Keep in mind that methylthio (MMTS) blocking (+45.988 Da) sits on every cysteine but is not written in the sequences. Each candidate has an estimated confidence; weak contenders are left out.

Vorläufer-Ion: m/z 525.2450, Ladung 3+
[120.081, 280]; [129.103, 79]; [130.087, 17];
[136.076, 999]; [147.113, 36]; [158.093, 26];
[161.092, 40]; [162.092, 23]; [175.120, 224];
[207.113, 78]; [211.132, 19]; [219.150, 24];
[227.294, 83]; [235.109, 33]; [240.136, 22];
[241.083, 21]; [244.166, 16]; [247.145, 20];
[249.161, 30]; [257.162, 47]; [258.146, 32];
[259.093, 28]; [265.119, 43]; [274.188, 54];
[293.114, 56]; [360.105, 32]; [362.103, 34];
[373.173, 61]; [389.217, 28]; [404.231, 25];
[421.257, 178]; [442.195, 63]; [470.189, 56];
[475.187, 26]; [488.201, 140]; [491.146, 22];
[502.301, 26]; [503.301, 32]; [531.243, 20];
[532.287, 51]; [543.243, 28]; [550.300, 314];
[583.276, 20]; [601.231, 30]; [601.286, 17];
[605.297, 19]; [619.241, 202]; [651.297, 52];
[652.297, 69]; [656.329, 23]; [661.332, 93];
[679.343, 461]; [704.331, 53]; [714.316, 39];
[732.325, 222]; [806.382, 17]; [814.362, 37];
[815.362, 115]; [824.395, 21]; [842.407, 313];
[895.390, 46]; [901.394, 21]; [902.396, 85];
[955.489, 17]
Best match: KEDDMLYEEFVR
Certainty: very strong, 99%
Formula: C69H104N16O24S
Calculated monoisotopic mass: 1572.7130 Da
Error: +0.1 ppm
Bond coverage: 10 of 11
Measured neutral mass: 1572.713 Da
Fragment assignments: {"y1": 175.120, "y2": 274.188, "y3": 421.257, "y3++": 211.132, "y4": 550.300, "y5": 679.343, "y6": 842.407, "y7": 955.489, "y9++": 601.286, "b2": 258.146, "b3": 373.173, "b4": 488.201, "b5": 619.241, "b6": 732.325, "b7": 895.390, "y1-NH3": 158.093, "y2-NH3": 257.162, "y3-NH3": 404.231, "y4-H2O": 532.287, "y5-H2O": 661.332, "y6-H2O": 824.395, "b2-H2O": 240.136, "b4-H2O": 470.189, "b5-H2O": 601.231, "b6-H2O": 714.316, "a6": 704.331, "int FV-CO": 219.150, "int EE-H2O": 241.083, "int FV": 247.145, "int EE": 259.093, "int YE-CO": 265.119, "int YE": 293.114, "int EDD": 360.105, "int DDM": 362.103, "int DDML": 475.187, "int EDDM": 491.146, "immonium F": 120.081, "immonium Y": 136.076}

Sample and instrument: The sample derives from Arabidopsis thaliana. Experimental condition: strain: Col-0; material: seedlings, 7-day-old; extract: streptavidin pull-down of biotinylated proteins, on-bead trypsin digest. Proteins were subjected to digestion with trypsin. The mass spectrometer used was Orbitrap Exploris 480, with HCD as the fragmentation method.